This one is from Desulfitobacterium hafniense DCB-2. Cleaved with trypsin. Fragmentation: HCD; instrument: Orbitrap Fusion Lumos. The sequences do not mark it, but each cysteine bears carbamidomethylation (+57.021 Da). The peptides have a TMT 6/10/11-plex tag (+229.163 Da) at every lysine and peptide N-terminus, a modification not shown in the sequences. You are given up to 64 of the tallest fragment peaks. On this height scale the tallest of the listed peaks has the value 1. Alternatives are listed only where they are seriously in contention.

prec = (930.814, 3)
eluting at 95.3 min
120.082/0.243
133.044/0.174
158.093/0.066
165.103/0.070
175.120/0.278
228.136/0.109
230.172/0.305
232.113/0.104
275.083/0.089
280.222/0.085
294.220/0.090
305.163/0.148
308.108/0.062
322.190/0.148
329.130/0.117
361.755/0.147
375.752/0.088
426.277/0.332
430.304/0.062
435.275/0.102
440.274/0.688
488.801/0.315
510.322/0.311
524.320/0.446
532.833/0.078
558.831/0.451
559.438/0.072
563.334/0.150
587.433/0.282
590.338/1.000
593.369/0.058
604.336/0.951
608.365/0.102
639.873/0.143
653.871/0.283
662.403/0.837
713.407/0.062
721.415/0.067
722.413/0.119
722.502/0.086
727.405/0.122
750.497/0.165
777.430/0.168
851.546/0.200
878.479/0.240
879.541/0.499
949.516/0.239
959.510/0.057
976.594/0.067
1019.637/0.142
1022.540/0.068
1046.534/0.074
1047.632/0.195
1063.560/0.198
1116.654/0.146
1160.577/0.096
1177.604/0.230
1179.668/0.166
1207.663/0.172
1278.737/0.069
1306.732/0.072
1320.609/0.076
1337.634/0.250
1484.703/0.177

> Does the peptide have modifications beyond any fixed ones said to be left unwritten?
The answer is no.

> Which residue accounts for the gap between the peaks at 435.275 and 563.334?
A gap of 128.059 fits glutamine (Q), residue mass 128.059.

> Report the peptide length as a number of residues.
It contains 19 residues.

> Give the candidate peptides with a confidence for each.
KYEPACVFCNNATDVQIFR
Estimated probability: 0.99
Could also be: n/a

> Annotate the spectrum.
175.120 = y1; 322.190 = y2; 435.275 = y3; 563.334 = y4; 662.403 = y5; 777.430 = y6; 878.479 = y7; 949.516 = y8; 1063.560 = y9; 1177.604 = y10; 1337.634 = y11; 1484.703 = y12; 587.433 = b1; 294.220 = b1(2+); 750.497 = b2; 375.752 = b2(2+); 879.541 = b3; 440.274 = b3(2+); 976.594 = b4; 488.801 = b4(2+); 1047.632 = b5; 524.320 = b5(2+); 1207.663 = b6; 604.336 = b6(2+); 1306.732 = b7; 653.871 = b7(2+); 727.405 = b8(2+); 158.093 = y1-NH3; 305.163 = y2-NH3; 1046.534 = y9-NH3; 1160.577 = y10-NH3; 1320.609 = y11-NH3; 559.438 = a1; 722.502 = a2; 851.546 = a3; 1019.637 = a5; 1179.668 = a6; 1278.737 = a7; 228.136 = int(VQ); 275.083 = int(CN); 308.108 = int(FC); 329.130 = int(PAC); 120.082 = immonium F; 133.044 = immonium C(cam); 230.172 = whole tag

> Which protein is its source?
Transcriptional regulator, AbrB family (Dhaf_0065, B8FY29), residues 47 to 65.

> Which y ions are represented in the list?
y1, y2, y3, y4, y5, y6, y7, y8, y9, y10, y11 and y12.

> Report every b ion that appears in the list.
b1, b2, b3, b4, b5, b6, b7 and b8.

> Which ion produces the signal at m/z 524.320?
The annotation at m/z 524.320 is b5(2+), which stands for the first 5 residues (KYEPA), charge 2+.